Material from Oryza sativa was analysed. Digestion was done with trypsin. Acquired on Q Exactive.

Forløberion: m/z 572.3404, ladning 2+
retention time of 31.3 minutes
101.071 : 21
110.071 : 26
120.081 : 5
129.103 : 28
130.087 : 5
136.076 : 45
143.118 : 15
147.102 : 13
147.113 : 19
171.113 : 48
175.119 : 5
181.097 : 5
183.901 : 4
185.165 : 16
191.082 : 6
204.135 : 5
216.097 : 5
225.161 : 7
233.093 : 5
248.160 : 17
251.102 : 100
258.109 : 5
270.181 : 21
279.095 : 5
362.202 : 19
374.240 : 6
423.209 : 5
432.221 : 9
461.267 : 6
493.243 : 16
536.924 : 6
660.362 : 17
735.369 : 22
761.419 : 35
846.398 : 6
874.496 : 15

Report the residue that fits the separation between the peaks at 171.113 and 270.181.
A difference of 99.068 is observed; it matches valine (V), residue mass 99.068.

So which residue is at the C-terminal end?
Residue: lysine (K).

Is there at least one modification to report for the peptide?
Negative.

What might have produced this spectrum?
VAVITGAASGIGK [firm, 99%]

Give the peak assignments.
b2 (171.113); y9 (761.419); y1-H2O (129.103); b3 (270.181); y1 (147.113); y8 (660.362); a2 (143.118); y10 (874.496); y5 (461.267); y4 (374.240); y2 (204.135); int ASG (216.097); y1-NH3 (130.087)

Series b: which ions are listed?
b2 and b3.